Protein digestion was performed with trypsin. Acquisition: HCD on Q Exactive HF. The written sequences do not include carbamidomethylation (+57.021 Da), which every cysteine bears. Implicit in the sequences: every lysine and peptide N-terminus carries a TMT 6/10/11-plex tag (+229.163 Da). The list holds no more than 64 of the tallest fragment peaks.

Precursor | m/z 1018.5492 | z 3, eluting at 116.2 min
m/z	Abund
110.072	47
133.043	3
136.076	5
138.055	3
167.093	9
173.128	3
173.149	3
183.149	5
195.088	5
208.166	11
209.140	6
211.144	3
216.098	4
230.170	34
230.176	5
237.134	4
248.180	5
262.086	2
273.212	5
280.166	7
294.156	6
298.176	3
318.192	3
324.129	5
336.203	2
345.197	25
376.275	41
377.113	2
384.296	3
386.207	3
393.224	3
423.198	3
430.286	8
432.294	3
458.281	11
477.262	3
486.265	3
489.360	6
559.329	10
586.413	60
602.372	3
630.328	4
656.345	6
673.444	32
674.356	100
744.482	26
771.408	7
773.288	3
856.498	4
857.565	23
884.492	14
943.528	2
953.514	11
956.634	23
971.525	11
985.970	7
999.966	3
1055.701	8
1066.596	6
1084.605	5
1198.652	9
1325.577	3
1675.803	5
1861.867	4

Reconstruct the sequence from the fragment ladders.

The precursor at m/z 1018.5492 with charge 3+ has a neutral mass of 3052.626 Da.

y series, C-terminal end first, starting from the mass of water plus a proton (19.018):
y1 376.275: +357.257 = K(+229.16)
y2 489.360: +113.085 = L/I
y3 586.413: +97.053 = P
y4 673.444: +87.031 = S
y5 744.482: +71.038 = A
y6 857.565: +113.083 = L/I
y7 956.634: +99.069 = V
y8 1055.701: +99.067 = V
From the end of the y ladder to the whole peptide (MH+): 1997.93 = unidentified residues

With a proton (1.007) as the starting point, the b ladder from the N-terminus reads:
b1 345.197: +344.190 = D with the terminal +229.16
b2 458.281: +113.084 = L/I
b3 559.329: +101.048 = T
b4 674.356: +115.027 = D
b5 771.408: +97.052 = P
b6 884.492: +113.084 = L/I
b7 971.525: +87.033 = S
b8 1084.605: +113.080 = L/I
b9 1198.652: +114.047 = N
b ion 1675.803: +477.151 = unidentified residues
b ion 1861.867: +186.064 = a gap that may be W, or A + D, or E + G (this step gives no order)

From b 1861.867, y 1055.701 and the neutral mass: 137.07 = H

Together the steps give DLTDPLSLN[477.151][186.064]HVVLASPLK, with each open stretch written as its mass. I and L are not distinguished.

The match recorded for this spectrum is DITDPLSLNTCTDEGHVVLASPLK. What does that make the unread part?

TC[+57.0215]TD accounts for the 477.151 gap (calc. 477.153).
EG accounts for the 186.064 gap (calc. 186.064).
The whole peptide comes to 3052.616 Da, against 3052.626 measured.

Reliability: high, 99%
Fragment assignments: 674.356 is b4 | 586.413 is y3 | 110.072 is immonium H | 376.275 is y1 | 230.170 is cleaved tag | 673.444 is y4 | 744.482 is y5 | 345.197 is b1 | 956.634 is y7 | 857.565 is y6 | 884.492 is b6 | 953.514 is b7-18 | 971.525 is b7 | 458.281 is b2 | 559.329 is b3 | 1198.652 is b9 | 167.093 is internal GH-28 | 1055.701 is y8 | 430.286 is a2 | 771.408 is b5 | 280.166 is internal PLS-18 | 1066.596 is b8-18 | 294.156 is internal GHV | 209.140 is internal HV-28 | 489.360 is y2 | 656.345 is b4-18 | 1084.605 is b8 | 195.088 is internal GH | 183.149 is internal PL-28 | 1675.803 is b13 | 324.129 is internal EGH | 216.098 is internal NT | 1861.867 is b15 | 856.498 is a6 | 237.134 is internal HV | 298.176 is internal PLS | 999.966 is b16^2+ | 393.224 is internal GHVV | 423.198 is internal EGHV | 211.144 is internal PL | 133.043 is immonium C(cam) | 262.086 is internal TC | 336.203 is internal HVV | 943.528 is a7 | 377.113 is internal CTD